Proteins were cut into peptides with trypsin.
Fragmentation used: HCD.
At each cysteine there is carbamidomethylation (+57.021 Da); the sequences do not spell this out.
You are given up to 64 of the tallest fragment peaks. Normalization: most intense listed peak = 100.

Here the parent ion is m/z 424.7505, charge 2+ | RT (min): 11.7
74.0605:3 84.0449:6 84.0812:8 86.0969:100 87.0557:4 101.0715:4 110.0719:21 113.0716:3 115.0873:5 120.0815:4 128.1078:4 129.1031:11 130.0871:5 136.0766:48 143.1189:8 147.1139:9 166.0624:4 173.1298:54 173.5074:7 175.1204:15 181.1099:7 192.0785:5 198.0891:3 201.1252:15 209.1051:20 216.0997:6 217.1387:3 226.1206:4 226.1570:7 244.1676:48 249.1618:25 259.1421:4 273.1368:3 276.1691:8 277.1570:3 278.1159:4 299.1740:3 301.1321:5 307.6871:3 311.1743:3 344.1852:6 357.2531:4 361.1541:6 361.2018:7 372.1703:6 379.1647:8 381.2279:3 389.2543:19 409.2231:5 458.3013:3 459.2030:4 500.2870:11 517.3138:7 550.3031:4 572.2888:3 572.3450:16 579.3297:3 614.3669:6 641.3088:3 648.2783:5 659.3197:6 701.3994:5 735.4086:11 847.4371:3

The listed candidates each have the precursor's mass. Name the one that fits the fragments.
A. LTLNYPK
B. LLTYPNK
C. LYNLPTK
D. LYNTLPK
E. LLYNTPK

Answer: D
The matched b and y ions number 3 for A, 2 for B, 5 for C, 7 for D and 3 for E.

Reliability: 99%
Peak identities:
mz,ion
147.1139,y(1)
244.1676,y(2)
357.2531,y(3)
458.3013,y(4)
572.3450,y(5)
735.4086,y(6)
277.1570,b(2)
129.1031,y(1)-H2O
130.0871,y(1)-NH3
226.1570,y(2)-H2O
249.1618,a(2)
198.0891,int(NT-H2O)
216.0997,int(NT)
278.1159,int(YN)
361.1541,int(YNT-H2O)
379.1647,int(YNT)
74.0605,immonium T
84.0812,immonium K-NH3
86.0969,immonium L/I
87.0557,immonium N
136.0766,immonium Y